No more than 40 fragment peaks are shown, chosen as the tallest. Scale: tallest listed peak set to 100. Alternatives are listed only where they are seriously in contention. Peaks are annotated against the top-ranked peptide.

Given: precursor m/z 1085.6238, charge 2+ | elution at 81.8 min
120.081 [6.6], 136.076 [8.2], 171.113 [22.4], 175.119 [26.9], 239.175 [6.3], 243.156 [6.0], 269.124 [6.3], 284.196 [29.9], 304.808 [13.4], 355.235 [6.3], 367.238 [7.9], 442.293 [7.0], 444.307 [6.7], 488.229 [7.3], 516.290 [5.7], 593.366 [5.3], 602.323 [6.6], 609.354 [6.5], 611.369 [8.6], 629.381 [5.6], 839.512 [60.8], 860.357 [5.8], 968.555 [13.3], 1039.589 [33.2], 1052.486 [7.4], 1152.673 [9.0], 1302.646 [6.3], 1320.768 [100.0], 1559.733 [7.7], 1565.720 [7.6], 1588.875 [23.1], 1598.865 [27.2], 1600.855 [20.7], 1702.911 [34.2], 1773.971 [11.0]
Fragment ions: 1320.768 is y12, 839.512 is y7, 1702.911 is y17, 1039.589 is y9, 284.196 is b3, 175.119 is y1, 1588.875 is y15, 171.113 is b2, 968.555 is y8, 1773.971 is y18, 1152.673 is y10, 355.235 is internal LIQ, 269.124 is internal PGN, 516.290 is y4, 629.381 is y5
Top candidate: GILIAGGPGNPALAEPLIQNVR (0.99)
Mods: none
Calculated monoisotopic mass: 2169.2270 Da
Cleavages seen: 13 of 21
From protein: Carbamoyl-phosphate synthase [ammonia], mitochondrial (CPS1, P31327)
Location: 258-279

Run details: The sample was sourced from Homo sapiens. Sample conditions: material: liver tissue; method: LC-MS/MS, Q Exactive HF. Note that fragmentation was by HCD.